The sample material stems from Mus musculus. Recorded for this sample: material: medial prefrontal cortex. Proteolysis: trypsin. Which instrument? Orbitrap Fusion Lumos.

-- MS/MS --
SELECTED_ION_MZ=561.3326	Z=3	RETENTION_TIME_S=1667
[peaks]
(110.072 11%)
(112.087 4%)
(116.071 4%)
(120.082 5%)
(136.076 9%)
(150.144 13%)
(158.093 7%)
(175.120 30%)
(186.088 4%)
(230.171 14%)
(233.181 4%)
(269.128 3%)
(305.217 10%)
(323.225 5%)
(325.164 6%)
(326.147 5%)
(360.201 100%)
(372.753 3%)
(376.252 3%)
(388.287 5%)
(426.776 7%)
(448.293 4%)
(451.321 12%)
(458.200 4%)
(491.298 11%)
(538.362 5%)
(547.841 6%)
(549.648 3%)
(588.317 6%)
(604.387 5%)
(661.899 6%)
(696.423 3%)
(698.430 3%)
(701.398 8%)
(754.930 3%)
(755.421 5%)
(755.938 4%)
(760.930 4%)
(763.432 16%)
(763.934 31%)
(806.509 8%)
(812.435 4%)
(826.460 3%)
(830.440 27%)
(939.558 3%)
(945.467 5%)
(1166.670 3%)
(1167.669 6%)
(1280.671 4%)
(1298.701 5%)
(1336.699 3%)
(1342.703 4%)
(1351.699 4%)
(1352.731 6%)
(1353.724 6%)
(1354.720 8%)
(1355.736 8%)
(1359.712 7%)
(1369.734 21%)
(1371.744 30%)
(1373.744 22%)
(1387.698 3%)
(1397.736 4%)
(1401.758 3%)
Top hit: [TMTpro]-K[TMTpro]DEILDGQR (0.99)
Formula: C60[13C]14H126N16[15N]4O23
Theoretical neutral mass: 1680.9656 Da
Matched intensity: 40%
Cleavages seen: 7 of 8
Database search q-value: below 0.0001
Protein: Activating signal cointegrator 1 (Trip4, Q9QXN3)
Order taken from the database: G7-Q8
Fragment assignments: 175.120 -> y1 | 360.201 -> y3 | 588.317 -> y5 | 701.398 -> y6 | 830.440 -> y7 | 945.467 -> y8 | 426.776 -> b2²⁺ | 491.298 -> b3²⁺ | 547.841 -> b4²⁺ | 604.387 -> b5²⁺ | 661.899 -> b6²⁺ | 158.093 -> y1-NH3 | 458.200 -> y4-NH3 | 812.435 -> y7-H2O | 112.087 -> imm(R-NH3) | 305.217 -> whole tag